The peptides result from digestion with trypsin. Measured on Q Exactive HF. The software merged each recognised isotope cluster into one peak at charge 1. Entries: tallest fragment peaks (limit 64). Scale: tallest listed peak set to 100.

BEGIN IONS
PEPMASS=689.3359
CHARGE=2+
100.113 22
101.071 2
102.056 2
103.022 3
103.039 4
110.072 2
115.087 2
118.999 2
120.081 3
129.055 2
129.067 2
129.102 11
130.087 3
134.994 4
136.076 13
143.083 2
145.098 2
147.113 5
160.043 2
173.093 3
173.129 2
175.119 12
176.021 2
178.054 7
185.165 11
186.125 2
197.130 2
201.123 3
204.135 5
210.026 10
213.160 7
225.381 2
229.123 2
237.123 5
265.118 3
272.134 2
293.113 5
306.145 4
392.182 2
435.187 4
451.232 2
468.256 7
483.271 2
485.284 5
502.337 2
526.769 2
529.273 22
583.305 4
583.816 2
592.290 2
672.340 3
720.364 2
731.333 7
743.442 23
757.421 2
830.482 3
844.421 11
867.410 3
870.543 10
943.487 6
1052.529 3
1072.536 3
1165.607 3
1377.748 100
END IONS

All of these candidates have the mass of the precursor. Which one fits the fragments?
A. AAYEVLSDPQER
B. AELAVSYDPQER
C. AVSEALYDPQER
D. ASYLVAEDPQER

Chosen: A (AAYEVLSDPQER). In terms of matched b and y ions, the counts are 9 for A, 2 for B, 2 for C and 2 for D.

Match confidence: confident, 99%
Interpreted peaks:
- 175.119: y1
- 529.273: y4
- 731.333: y6
- 844.421: y7
- 943.487: y8
- 1072.536: y9
- 143.083: b2
- 306.145: b3
- 435.187: b4
- 115.087: a2
- 392.182: internal-YEV
- 101.071: imm. Q
- 102.056: imm. E
- 136.076: imm. Y